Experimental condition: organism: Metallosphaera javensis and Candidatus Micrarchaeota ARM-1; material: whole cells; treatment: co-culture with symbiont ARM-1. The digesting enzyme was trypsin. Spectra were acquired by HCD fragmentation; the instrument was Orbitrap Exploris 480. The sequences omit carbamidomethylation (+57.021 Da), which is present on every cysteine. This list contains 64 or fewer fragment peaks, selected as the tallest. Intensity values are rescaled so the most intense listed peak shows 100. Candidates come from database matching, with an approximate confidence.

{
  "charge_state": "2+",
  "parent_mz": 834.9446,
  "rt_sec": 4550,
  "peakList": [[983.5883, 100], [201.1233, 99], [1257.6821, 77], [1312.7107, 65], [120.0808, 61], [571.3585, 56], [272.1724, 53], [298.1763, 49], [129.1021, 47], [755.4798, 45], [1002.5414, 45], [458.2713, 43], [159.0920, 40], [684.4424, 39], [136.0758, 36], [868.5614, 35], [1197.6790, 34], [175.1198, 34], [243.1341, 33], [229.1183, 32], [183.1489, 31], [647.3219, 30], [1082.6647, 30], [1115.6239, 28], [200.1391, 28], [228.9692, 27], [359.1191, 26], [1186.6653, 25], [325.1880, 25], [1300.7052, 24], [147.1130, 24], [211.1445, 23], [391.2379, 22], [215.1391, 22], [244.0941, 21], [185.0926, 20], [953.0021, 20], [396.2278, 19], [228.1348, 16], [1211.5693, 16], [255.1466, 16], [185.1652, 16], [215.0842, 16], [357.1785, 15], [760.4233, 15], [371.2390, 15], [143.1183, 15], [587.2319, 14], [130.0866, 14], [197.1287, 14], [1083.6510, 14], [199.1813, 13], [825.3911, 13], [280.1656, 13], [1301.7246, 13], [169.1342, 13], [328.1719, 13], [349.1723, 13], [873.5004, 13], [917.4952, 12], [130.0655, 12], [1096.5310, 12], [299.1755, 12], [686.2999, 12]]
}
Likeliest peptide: DIQDDVDLAIISVPR, probability 99%
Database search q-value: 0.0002
Order not shown by the fragments: D1-I2
Peaks accounted for: 175.1198: y1, 272.1724: y2, 371.2390: y3, 458.2713: y4, 571.3585: y5, 684.4424: y6, 755.4798: y7, 868.5614: y8, 983.5883: y9, 1082.6647: y10, 1197.6790: y11, 1312.7107: y12, 229.1183: b2, 357.1785: b3, 587.2319: b5, 686.2999: b6, 255.1466: y2-NH3, 201.1233: a2, 169.1342: int VP-CO, 197.1287: int VP, 244.0941: int QD, 359.1191: int QDD